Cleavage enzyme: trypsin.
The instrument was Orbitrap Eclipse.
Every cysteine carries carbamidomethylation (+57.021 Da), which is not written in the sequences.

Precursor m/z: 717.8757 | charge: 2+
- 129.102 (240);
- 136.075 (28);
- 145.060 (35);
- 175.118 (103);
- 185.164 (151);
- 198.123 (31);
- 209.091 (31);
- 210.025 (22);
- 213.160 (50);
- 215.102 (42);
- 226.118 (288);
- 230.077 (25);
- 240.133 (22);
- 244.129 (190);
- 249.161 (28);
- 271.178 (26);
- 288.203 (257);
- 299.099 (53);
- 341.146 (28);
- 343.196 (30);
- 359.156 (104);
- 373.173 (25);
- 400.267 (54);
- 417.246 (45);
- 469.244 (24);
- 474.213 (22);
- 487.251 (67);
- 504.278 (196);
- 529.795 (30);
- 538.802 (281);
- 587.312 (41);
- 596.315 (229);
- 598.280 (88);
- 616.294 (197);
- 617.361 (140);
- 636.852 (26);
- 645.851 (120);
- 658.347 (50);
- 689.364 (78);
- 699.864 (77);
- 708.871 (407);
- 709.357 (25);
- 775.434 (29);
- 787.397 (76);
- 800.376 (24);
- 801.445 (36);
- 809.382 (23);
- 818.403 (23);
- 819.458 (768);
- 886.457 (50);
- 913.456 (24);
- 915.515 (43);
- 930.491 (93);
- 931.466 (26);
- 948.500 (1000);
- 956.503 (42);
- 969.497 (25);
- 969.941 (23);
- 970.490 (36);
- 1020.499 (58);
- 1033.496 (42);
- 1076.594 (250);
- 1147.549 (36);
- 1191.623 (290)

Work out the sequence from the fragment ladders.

The 2+ precursor at m/z 717.8757 corresponds to a neutral mass of 1433.737 Da.

The y ions, taken from the C-terminus, build up from water plus a proton (19.018):
y1 175.118: +156.100 = R
y2 288.203: +113.085 = L/I
y3 417.246: +129.043 = E
y4 504.278: +87.032 = S
y5 617.361: +113.083 = L/I
y7 819.458: +202.097 = a mass that would fit A + M, or T + T
y8 948.500: +129.042 = E
y9 1076.594: +128.094 = K
y10 1191.623: +115.029 = D
From the last y ion to the intact peptide (MH+): 243.12 = a mass that would fit D + K, or R + S

b series, read from the N-terminus, beginning at a proton (1.007):
b2 145.060: +144.053 = a mass that would fit G + S
b3 244.129: +99.069 = V
b4 359.156: +115.027 = D
b5 487.251: +128.095 = K
b6 616.294: +129.043 = E
b(n) 931.466: +315.172 = an unread stretch
b(n) 1147.549: +216.083 = a mass that would fit D + T, or E + S
Spacing between the final b ion and MH+ minus water: 269.18 = a mass that would fit L/I + R

These steps get as far as (144.053 Da)VDKE(202.097 Da)LSELR, leaving the gaps open. Leu and Ile weigh the same, so both are written L.

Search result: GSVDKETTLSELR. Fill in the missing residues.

GS accounts for the 144.053 gap (calc. 144.053).
TT accounts for the 202.097 gap (calc. 202.095).
Whole peptide: calculated 1433.736 Da, measured 1433.737.

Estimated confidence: 99%
Fragment matches:
ion	m/z
b2	145.060
y1	175.118
internal-VD	215.102
b3-H2O	226.118
b3	244.129
y2-NH3	271.178
y2	288.203
b4-H2O	341.146
internal-VDK	343.196
b4	359.156
internal-DKE	373.173
y3	417.246
b5-H2O	469.244
b5	487.251
y4	504.278
y9-H2O²⁺	529.795
y9²⁺	538.802
y10-H2O²⁺	587.312
y10²⁺	596.315
b6-H2O	598.280
b6	616.294
y5	617.361
y11²⁺	645.851
y12²⁺	689.364
precursor-H2O²⁺	708.871
precursor-NH3²⁺	709.357
b8-H2O	800.376
y7-H2O	801.445
y7	819.458
b9-H2O	913.456
y8-H2O	930.491
b9	931.466
y8	948.500
y9	1076.594
b11	1147.549
y10	1191.623